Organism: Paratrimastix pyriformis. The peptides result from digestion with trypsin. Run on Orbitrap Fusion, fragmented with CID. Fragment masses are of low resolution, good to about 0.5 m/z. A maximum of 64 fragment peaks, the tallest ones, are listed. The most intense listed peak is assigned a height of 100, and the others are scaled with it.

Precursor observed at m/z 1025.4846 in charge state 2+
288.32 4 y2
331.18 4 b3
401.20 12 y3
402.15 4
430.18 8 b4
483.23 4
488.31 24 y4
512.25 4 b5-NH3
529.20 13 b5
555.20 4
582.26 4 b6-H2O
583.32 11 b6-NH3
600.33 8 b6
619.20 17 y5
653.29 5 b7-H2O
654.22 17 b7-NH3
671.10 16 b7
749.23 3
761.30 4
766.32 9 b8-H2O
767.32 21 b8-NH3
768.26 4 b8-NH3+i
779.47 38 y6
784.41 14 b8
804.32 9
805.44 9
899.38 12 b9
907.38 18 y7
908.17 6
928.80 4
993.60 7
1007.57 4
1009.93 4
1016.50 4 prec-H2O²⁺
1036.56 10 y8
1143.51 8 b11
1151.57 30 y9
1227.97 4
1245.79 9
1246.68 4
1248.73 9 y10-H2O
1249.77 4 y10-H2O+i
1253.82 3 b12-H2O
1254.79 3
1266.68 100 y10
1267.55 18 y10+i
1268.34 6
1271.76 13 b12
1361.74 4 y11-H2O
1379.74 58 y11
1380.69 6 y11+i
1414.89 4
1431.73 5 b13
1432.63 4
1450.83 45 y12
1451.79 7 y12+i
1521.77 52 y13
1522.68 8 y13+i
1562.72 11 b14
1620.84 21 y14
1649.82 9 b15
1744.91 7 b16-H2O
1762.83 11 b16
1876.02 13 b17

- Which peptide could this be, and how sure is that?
  NTDVVAALDDEQC(cam)MSIIR
Chance of being right: 99%

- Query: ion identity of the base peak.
  The peak at m/z 1266.68 is y10: the last 10 residues (DDEQCMSIIR), charge 1+.

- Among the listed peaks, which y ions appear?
  y2, y3, y4, y5, y6, y7, y8, y9, y10, y11, y12, y13 and y14.

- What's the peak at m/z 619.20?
  The ion y5 gives the peak at m/z 619.20; it corresponds to the last 5 residues (MSIIR), charge 1+.